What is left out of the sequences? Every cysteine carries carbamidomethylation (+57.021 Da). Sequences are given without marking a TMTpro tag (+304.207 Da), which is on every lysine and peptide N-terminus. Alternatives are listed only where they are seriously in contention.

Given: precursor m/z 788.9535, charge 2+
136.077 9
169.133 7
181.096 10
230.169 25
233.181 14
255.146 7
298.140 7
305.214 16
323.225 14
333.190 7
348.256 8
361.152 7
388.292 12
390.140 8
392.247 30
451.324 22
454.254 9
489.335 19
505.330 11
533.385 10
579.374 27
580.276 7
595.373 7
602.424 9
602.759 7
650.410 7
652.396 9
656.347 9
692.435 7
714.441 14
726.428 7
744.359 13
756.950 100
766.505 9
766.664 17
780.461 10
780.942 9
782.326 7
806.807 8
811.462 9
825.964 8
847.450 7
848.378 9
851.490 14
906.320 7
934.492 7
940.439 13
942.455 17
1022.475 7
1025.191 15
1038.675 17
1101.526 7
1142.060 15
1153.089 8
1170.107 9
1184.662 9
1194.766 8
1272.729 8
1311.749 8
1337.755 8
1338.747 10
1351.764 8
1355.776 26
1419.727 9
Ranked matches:
#1 SLFQAM(+15.99)QK | 99%
Calculated mass: 1575.8940 Da; Precursor error: -1.0 ppm; Matched intensity: 31%; Observed mass: 1575.892 Da; Cleavage: one end was not made by the enzyme; Order not shown by the fragments: none
Annotation: cleaved tag at 305.214 | b1 at 392.247 | y1 at 451.324 | b2 at 505.330 | y2 at 579.374 | b3 at 652.396 | y3 at 726.428 | prec-CH4SO++ at 756.950 | b4 at 780.461 | b5 at 851.490

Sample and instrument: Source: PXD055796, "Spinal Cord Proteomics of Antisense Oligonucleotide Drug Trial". The biological material was derived from Homo sapiens. The proteins were cleaved with trypsin. Tandem mass spectra were obtained on Orbitrap Astral by means of HCD fragmentation.